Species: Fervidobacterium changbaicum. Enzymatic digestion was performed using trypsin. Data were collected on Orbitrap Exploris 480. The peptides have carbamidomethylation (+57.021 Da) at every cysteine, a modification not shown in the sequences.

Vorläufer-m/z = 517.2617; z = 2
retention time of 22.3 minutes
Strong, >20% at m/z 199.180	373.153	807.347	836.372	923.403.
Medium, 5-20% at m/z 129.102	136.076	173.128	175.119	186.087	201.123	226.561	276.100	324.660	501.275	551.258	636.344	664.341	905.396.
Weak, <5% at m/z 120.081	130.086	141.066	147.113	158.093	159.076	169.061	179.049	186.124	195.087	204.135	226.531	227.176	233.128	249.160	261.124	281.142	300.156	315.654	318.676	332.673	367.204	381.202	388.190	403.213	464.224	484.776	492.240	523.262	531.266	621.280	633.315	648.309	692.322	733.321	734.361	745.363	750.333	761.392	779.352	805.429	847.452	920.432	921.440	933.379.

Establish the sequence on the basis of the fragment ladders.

Neutral mass 1032.509 Da (precursor m/z 517.2617, 2+).

The y-ion series, read from the C-terminus, with a start of 19.018 (water plus a proton):
y1 175.119: +156.101 = R
y? 492.240: +317.121 = possibly M + W
y? 621.280: +129.040 = E
y? 750.333: +129.053 = E
y? 807.347: +57.014 = G
y? 920.432: +113.085 = L/I
MH+ - last y ion: 113.08 = L/I

The steps fix LLGEE[gap 317.121]R, where a mass stands for residues that they leave open. L is written for L/I.

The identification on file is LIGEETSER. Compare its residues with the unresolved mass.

317.121 Da is TSE, whose residues add up to 317.122.
The peptide's calculated mass is 1032.509 Da.

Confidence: 99%
Ion assignments: 158.093 is y1-NH3, 175.119 is y1, 199.180 is a2, 227.176 is b2, 492.240 is y4, 621.280 is y5, 750.333 is y6, 807.347 is y7, 920.432 is y8, 921.440 is y8 iso1